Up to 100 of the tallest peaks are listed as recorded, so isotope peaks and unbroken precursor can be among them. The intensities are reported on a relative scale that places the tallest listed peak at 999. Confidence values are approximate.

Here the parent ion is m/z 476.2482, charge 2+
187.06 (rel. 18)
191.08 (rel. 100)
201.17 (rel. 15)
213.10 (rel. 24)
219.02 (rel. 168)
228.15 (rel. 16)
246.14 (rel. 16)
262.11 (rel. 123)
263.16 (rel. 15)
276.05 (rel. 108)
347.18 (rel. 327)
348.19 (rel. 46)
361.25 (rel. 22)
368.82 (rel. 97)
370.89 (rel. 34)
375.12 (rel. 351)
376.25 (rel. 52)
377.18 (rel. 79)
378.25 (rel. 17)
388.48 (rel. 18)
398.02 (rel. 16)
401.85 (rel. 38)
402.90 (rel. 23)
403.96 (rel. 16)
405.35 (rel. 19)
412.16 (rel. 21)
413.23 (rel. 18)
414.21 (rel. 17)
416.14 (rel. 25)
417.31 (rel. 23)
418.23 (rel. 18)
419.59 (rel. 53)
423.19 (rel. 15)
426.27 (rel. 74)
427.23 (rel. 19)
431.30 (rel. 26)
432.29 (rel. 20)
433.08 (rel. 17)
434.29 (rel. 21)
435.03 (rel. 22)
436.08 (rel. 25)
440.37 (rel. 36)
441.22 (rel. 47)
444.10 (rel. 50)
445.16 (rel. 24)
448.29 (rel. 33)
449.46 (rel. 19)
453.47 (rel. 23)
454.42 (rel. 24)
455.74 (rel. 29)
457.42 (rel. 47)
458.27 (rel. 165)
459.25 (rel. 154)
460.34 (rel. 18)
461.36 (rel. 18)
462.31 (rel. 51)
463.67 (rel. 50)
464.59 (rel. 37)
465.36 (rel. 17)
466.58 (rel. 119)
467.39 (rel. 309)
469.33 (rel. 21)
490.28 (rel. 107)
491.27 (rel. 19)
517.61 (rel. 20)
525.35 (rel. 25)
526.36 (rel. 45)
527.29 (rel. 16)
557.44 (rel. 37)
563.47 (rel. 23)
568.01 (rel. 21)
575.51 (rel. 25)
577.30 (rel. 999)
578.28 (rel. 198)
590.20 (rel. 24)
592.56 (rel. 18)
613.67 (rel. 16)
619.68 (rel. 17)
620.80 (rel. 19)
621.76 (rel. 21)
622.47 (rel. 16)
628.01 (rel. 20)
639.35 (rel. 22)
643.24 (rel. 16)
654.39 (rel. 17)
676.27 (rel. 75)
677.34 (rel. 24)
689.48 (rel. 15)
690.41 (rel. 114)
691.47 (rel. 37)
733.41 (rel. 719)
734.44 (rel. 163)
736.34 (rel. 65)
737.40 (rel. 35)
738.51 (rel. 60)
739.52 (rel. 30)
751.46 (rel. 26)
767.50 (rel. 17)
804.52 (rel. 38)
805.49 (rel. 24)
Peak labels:
191.08,a2+
219.02,b2+
262.11,y2+
276.05,b3+
375.12,b4+
376.25,b4+ M+1
377.18,y3+
378.25,y3+ M+1
462.31,b5+
467.39,precursor-H2O++
490.28,y4+
491.27,y4+ M+1
577.30,y5+
578.28,y5+ M+1
676.27,y6+
677.34,y6+ M+1
690.41,b7+
691.47,b7+ M+1
733.41,y7+
734.44,y7+ M+1
804.52,y8+
805.49,y8+ M+1
Match: FAGVSIDSR (confidence 0.99)
Modified residues: none; Molecular formula: C41H66N12O14; Mass error: -0.3 ppm; Matched intensity: 58%; Bonds covered: 7 of 8; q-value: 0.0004; Observed mass: 950.482 Da

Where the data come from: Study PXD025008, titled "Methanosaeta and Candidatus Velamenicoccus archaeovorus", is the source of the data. Sample conditions: run type: fraction series; organism: Methanosaeta and Candidatus Velamenicoccus archaeovorus (enrichment culture); material: cells; medium: methanogenic medium with limonene as carbon source; fraction: gel slice 01. The protease here was trypsin. Spectra were acquired by CID fragmentation; the instrument was LTQ Orbitrap Velos. The fragment scans are low resolution (about ±0.5 m/z).